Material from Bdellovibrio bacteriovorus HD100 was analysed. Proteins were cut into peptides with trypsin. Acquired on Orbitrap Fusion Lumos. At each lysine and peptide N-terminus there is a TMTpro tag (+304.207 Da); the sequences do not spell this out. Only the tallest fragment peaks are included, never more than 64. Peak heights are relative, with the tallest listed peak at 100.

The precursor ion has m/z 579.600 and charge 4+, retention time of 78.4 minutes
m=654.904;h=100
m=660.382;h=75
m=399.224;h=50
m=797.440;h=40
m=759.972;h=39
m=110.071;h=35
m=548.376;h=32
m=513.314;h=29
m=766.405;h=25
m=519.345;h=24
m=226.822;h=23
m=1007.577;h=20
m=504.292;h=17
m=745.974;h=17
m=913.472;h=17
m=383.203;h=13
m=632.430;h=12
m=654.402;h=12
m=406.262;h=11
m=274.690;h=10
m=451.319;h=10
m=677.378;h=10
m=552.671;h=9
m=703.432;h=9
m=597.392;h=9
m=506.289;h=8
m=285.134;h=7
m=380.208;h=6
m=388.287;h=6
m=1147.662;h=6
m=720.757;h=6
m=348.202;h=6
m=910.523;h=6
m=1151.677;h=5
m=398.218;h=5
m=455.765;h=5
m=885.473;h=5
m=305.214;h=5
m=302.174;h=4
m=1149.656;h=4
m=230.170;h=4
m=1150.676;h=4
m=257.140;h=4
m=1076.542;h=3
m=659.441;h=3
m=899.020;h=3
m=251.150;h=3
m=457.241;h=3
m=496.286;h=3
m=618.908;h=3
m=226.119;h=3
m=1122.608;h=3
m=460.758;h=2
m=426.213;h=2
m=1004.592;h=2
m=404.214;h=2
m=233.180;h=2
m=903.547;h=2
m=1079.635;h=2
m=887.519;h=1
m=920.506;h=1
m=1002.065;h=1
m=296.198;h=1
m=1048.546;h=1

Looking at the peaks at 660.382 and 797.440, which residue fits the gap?
Delta = 137.058; match: histidine (H) (residue mass 137.059).

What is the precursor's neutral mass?
2314.371 Da, which is the difference m/z − 1.00728 multiplied by 4.

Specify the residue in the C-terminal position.
Arginine, written R.

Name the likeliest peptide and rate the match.
TILEKDPLHFLPQR, 0.99

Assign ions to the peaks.
b6^2 (654.904) | y5 (660.382) | y6^2 (399.224) | y6 (797.440) | b8^2 (759.972) | imm. H (110.071) | y4 (513.314) | b2 (519.345) | y8 (1007.577) | y8^2 (504.292) | y3-NH3 (383.203) | b3 (632.430) | b1 (406.262) | internal EKD (677.378) | b9^3 (552.671) | b7^2 (703.432) | b5^2 (597.392) | internal HF (285.134) | internal PLH (348.202) | y7 (910.523) | internal LHF (398.218) | y7^2 (455.765) | whole tag (305.214) | internal HF-CO (257.140) | y12^2 (899.020) | internal LH (251.150) | y4-NH3 (496.286) | internal PQ (226.119) | y9 (1122.608)
Apparently also in the isolation window: GSGPYFYLPK [z=3] - y1 (451.319) | b3 (506.289) | y2 (548.376) | b5 (766.405) | b6 (913.472) | b7 (1076.542)